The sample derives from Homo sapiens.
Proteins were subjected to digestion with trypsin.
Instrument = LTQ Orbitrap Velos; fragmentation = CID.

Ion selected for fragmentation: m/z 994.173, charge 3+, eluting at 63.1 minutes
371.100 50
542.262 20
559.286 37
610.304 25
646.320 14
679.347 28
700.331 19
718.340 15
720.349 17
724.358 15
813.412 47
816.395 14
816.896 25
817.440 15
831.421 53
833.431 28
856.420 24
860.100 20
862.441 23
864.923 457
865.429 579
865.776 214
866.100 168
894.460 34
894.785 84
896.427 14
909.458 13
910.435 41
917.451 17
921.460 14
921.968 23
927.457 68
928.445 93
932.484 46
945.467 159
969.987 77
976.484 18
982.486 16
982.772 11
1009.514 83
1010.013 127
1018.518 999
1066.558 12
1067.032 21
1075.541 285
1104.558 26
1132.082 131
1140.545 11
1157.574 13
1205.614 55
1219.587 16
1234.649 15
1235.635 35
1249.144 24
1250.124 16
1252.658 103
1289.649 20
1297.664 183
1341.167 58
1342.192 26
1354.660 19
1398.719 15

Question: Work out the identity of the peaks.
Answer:
720.349 → y6
833.431 → y7
1104.558 → y9
1219.587 → y10
610.304 → y10^2+
724.358 → y12^2+
816.395 → y14^2+
864.923 → y15^2+
921.460 → y16^2+
969.987 → y17^2+
1018.518 → y18^2+
1075.541 → y19^2+
1132.082 → y20^2+
1205.614 → y21^2+
1249.144 → y22^2+
1297.664 → y23^2+
1341.167 → y24^2+
718.340 → b7
831.421 → b8
945.467 → b9
1252.658 → b12
1289.649 → b24^2+
856.420 → y15-NH3^2+
1009.514 → y18-H2O^2+
1010.013 → y18-NH3^2+
1067.032 → y19-NH3^2+
700.331 → b7-H2O
813.412 → b8-H2O
927.457 → b9-H2O
928.445 → b9-NH3
1234.649 → b12-H2O
1235.635 → b12-NH3
559.286 → PSFLN internal
816.896 → y14^2+ 13C
865.429 → y15^2+ 13C
921.968 → y16^2+ 13C

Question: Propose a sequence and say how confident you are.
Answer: GELSPSFLNPPLPPSIDDRDLSTEEVR [0.99]

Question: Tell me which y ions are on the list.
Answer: y6, y7, y9, y10, y12, y14, y15, y16, y17, y18, y19, y20, y21, y22, y23 and y24.

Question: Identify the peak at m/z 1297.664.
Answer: The m/z 1297.664 peak is y23^2+, meaning the last 23 residues (PSFLNPPLPPSIDDRDLSTEEVR), charge 2+.

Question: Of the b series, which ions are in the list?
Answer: b7, b8, b9, b12 and b24.